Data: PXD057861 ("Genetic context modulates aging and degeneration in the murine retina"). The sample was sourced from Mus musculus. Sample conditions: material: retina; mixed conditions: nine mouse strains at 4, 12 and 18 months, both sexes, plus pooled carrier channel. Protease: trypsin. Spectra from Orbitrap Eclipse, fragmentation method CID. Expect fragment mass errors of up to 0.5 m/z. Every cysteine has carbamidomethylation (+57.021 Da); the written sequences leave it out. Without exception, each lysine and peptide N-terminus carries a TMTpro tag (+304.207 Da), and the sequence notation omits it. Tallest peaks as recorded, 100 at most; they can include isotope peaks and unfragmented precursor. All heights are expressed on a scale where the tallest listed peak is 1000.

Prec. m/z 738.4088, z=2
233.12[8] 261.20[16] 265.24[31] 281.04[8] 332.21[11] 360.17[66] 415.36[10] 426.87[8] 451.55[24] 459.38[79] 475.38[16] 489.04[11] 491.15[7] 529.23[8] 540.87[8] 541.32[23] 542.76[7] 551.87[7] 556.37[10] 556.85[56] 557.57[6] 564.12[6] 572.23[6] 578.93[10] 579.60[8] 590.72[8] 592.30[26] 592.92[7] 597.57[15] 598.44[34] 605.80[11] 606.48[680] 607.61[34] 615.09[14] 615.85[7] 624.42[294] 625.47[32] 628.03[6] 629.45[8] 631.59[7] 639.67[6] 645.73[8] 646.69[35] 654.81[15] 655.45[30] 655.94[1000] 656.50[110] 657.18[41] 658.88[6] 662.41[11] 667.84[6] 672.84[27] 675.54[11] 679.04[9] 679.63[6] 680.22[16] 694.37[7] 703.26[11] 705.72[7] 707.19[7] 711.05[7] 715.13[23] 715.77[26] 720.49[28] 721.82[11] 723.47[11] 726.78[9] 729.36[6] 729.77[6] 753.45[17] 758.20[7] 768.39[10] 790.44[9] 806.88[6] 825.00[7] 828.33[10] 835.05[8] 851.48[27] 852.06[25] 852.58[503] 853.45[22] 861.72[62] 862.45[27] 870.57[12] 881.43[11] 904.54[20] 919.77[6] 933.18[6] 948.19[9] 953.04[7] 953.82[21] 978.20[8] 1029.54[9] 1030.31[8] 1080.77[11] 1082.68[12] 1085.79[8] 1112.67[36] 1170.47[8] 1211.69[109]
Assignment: TAEFVPYVVF
Assignment confidence: 99%
Monoisotopic mass: 1474.8033 Da | Precursor mass error: -0.1 ppm | Intensity explained: 44% | Backbone bonds with an ion: 4 of 9 | Measured neutral mass: 1474.803 Da | Cleavage: one end was not made by the enzyme | Order taken from the database: T1-E3, F4-V5, P6-Y7, V9-F10
What each peak is:
265.24 → y2
459.38 → b2-H2O
606.48 → b3
607.61 → b3 iso1
624.42 → y5
625.47 → y5 iso1
852.58 → b5
853.45 → b5 iso1
1112.67 → b7
1211.69 → b8